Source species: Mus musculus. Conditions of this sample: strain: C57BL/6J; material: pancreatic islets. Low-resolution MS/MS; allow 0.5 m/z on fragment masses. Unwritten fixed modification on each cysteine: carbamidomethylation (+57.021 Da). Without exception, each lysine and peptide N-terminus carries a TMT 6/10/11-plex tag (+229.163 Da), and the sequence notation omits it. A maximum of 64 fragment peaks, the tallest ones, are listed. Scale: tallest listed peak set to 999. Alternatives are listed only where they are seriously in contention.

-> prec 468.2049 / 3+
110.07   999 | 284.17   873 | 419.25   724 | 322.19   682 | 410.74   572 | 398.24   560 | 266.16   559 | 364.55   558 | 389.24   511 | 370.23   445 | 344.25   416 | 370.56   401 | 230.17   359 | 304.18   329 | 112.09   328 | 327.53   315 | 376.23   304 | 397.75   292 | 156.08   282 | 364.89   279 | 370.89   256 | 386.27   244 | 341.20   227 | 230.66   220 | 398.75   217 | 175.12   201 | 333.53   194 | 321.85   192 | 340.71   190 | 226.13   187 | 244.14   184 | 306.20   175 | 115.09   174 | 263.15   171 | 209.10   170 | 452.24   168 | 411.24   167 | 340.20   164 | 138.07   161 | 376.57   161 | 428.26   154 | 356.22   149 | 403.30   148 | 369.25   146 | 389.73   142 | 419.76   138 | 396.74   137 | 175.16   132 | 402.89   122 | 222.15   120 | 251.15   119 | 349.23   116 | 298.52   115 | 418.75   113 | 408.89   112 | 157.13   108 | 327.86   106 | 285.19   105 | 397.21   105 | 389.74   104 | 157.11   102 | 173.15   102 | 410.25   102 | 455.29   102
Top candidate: none found
Neutral mass: 1401.593 Da